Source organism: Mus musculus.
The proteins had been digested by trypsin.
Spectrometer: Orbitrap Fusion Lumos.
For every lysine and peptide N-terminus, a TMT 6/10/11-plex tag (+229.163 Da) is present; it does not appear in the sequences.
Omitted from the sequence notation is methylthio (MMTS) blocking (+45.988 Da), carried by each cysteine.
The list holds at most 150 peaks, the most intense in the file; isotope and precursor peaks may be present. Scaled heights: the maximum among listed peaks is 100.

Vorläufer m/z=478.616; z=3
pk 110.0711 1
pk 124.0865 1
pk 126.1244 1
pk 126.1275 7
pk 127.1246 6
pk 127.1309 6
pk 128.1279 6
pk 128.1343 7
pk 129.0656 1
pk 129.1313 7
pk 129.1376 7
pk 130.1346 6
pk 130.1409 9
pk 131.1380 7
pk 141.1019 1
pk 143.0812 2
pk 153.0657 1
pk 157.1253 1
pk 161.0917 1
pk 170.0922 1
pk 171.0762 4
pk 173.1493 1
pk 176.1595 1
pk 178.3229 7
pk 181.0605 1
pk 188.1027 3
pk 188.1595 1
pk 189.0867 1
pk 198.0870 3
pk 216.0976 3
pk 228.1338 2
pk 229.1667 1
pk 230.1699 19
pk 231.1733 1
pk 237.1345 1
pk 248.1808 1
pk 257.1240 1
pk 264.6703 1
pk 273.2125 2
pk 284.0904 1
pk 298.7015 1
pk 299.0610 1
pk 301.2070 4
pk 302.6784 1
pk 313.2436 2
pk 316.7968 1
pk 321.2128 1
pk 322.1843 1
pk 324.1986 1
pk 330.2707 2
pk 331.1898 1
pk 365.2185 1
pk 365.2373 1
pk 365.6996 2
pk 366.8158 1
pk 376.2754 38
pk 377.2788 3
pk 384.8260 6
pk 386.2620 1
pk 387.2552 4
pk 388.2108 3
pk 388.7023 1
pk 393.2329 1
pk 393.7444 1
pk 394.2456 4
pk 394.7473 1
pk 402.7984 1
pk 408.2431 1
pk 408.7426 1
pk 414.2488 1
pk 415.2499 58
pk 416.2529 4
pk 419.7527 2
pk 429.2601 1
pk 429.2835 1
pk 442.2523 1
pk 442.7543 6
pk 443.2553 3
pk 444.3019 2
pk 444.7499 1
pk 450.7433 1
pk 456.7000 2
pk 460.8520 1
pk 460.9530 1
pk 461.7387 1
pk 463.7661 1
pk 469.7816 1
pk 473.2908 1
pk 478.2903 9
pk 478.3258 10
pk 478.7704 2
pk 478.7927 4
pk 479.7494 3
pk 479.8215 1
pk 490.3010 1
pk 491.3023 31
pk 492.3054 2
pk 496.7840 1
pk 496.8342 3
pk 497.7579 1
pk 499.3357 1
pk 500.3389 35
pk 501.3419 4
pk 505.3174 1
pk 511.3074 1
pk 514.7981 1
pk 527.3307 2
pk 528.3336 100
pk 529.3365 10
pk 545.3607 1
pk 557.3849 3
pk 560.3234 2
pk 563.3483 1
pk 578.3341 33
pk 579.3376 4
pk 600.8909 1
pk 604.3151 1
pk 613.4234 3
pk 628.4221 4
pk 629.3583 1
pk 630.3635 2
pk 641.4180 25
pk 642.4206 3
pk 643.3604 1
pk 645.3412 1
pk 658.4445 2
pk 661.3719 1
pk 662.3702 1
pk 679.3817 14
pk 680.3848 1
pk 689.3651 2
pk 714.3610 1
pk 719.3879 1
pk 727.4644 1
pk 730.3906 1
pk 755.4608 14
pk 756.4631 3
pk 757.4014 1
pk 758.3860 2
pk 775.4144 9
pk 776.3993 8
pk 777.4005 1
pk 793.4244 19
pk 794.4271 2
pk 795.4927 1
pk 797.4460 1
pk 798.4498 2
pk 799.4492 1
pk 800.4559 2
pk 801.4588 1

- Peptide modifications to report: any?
  No, none to report.

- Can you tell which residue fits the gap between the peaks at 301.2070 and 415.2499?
  Difference 114.0429, in line with asparagine (N) (residue mass 114.0429).

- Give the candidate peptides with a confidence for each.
  ANLINTSDK (high)

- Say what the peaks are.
  126.1244: reporter ion
126.1275: reporter ion
127.1246: reporter ion
127.1309: reporter ion
128.1279: reporter ion
128.1343: reporter ion
129.1313: reporter ion
129.1376: reporter ion
130.1346: reporter ion
130.1409: reporter ion
131.1380: reporter ion
161.0917: internal TS-CO
171.0762: internal TS-H2O
188.1027: internal NT-CO
189.0867: internal TS
198.0870: internal NT-H2O
216.0976: internal NT
228.1338: internal NL
230.1699: intact tag
231.1733: intact tag isotope
273.2125: a1
301.2070: b1
331.1898: y4-H2O^2
376.2754: y1
377.2788: y1 isotope
387.2552: a2
388.2108: y5-H2O^2
388.7023: y5-NH3^2
415.2499: b2
416.2529: b2 isotope
444.7499: y6-H2O^2
473.2908: y2-H2O
491.3023: y2
492.3054: y2 isotope
500.3389: a3
501.3419: a3 isotope
511.3074: b3-NH3
528.3336: b3
529.3365: b3 isotope
560.3234: y3-H2O
578.3341: y3
579.3376: y3 isotope
613.4234: a4
641.4180: b4
642.4206: b4 isotope
661.3719: y4-H2O
662.3702: y4-H2O isotope
679.3817: y4
680.3848: y4 isotope
727.4644: a5
755.4608: b5
756.4631: b5 isotope
775.4144: y5-H2O
776.3993: y5-NH3
777.4005: y5-NH3 isotope
793.4244: y5
794.4271: y5 isotope

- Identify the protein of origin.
  Nebulin (Neb, A0A571BF58), residues 2500 to 2508.

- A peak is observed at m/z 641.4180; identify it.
  Peak at m/z 641.4180, assigned b4: the first 4 residues (ANLI), charge 1+.

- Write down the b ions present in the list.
  b1, b2, b3, b4 and b5.